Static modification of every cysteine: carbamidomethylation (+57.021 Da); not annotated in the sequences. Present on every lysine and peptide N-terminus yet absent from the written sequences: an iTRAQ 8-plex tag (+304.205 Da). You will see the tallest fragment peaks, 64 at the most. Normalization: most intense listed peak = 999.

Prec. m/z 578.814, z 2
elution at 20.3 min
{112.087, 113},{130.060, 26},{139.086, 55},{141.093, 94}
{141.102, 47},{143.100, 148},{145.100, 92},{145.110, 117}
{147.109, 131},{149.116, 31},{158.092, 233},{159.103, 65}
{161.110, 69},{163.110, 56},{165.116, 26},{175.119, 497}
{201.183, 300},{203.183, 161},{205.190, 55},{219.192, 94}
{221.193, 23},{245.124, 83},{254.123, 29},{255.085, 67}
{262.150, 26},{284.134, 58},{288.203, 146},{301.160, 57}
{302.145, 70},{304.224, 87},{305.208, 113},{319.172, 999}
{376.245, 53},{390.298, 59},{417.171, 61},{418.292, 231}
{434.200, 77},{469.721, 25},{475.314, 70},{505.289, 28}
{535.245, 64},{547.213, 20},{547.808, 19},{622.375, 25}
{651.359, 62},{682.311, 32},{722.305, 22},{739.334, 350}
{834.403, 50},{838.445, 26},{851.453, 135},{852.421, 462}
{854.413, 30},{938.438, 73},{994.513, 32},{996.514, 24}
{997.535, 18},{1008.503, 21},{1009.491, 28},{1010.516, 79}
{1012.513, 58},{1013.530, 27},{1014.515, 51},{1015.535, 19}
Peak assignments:
175.119  y1+ +R
262.150  y2+ +S
319.172  y3+ +G
434.200  y4+ +D
535.245  y5+ +T
682.311  y6+ +F
739.334  y7+ +G
418.292  b1+ +I
475.314  b2+ +G
622.375  b3+ +F
838.445  b5+ +TD
158.092  y1-NH3+
245.124  y2-NH3+
301.160  y3-H2O+
302.145  y3-NH3+
417.171  y4-NH3+
722.305  y7-NH3+
390.298  a1+
112.087  imm(R-NH3)
Sequence: IGFTDGSR - 99%
PTMs: only the fixed ones
Formula: C43[13C]7H81N14[15N]O16
Calculated monoisotopic mass: 1155.6191 Da
Explained intensity: 48%
Observed mass: 1155.613 Da

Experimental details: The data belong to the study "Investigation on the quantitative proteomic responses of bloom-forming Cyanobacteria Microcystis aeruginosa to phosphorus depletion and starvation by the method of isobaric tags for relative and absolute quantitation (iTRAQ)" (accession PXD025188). In terms of species, the sample is from Microcystis aeruginosa. Experimental condition: strain: FACHB-905; material: cells; medium: BG-11 with varied phosphorus; time: 7 days; mixed conditions: phosphorus 5.4 mg/L (2 replicates), 0.054 mg/L (3 replicates), 0 mg/L (3 replicates); fraction: SCX fraction 6. The peptides come from proteins digested with trypsin. Note that the data were acquired on Q Exactive HF with HCD fragmentation.